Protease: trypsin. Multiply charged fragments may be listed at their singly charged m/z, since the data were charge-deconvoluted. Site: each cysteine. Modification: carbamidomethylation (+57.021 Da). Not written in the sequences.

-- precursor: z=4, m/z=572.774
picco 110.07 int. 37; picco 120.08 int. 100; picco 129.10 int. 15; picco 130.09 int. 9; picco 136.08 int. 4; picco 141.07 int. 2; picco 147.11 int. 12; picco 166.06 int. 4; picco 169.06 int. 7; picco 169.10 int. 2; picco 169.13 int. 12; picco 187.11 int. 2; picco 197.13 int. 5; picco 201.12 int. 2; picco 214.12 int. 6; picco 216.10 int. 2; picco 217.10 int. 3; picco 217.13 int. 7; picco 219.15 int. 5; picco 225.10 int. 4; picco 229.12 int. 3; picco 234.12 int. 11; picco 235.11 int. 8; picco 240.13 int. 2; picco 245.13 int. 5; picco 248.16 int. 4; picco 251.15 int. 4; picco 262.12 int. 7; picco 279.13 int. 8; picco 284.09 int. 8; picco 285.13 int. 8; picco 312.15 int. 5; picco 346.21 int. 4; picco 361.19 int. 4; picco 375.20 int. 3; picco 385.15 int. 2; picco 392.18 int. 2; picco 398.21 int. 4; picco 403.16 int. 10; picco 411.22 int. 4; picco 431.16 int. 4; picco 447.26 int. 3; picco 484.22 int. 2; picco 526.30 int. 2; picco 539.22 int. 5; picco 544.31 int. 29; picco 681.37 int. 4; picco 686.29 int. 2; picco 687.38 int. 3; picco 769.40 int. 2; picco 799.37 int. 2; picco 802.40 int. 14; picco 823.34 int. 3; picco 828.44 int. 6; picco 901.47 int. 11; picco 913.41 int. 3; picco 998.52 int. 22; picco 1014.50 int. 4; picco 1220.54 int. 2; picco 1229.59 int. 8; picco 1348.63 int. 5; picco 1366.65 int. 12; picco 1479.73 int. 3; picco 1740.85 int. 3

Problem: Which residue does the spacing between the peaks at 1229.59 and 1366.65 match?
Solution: The two peaks differ by 137.06; this matches histidine (H), residue mass 137.06.

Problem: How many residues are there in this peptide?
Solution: A total of 20 residues.

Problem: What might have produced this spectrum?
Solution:
  EGDFVNFIHSQADFHPTAQK (99%)

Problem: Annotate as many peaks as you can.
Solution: 147.11 (y1) | 346.21 (y3) | 447.26 (y4) | 544.31 (y5) | 681.37 (y6) | 828.44 (y7) | 1014.50 (y9) | 1229.59 (y11) | 1366.65 (y12) | 1479.73 (y13) | 1740.85 (y15) | 129.10 (y1-H2O) | 130.09 (y1-NH3) | 526.30 (y5-H2O) | 1348.63 (y12-H2O) | 169.06 (b2-H2O) | 284.09 (b3-H2O) | 431.16 (b4-H2O) | 214.12 (internal-VN) | 216.10 (internal-SQ) | 225.10 (internal-HS) | 234.12 (internal-NF-CO) | 251.15 (internal-IH) | 262.12 (internal-NF) | 285.13 (internal-FH) | 361.19 (internal-FVN) | 375.20 (internal-NFI) | 398.21 (internal-PTAQ) | 110.07 (imm H) | 120.08 (imm F)

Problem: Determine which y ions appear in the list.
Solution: y1, y3, y4, y5, y6, y7, y9, y11, y12, y13 and y15.